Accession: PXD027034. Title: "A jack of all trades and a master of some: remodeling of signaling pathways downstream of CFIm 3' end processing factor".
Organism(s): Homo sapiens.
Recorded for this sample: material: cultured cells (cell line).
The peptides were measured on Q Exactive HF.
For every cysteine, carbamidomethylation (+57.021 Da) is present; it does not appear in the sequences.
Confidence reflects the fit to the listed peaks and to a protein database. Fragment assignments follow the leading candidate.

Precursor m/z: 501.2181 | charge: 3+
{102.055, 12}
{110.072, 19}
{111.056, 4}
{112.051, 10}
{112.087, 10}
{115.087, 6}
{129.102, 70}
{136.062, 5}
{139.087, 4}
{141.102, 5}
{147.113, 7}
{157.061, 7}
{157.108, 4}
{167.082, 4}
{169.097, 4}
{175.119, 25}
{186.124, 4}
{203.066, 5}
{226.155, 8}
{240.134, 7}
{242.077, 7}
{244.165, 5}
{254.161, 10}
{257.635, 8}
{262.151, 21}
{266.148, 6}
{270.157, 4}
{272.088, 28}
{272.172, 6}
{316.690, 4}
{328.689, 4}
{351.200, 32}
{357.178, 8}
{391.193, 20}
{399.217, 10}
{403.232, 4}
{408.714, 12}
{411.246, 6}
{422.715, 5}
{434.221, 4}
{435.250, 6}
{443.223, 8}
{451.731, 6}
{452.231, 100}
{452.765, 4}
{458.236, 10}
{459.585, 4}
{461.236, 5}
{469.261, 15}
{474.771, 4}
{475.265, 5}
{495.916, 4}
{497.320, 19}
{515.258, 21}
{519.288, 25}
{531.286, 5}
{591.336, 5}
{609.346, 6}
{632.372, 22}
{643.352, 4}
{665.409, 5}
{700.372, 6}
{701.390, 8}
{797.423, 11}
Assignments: none made
Sequence: unassigned
Neutral mass: 1500.632 Da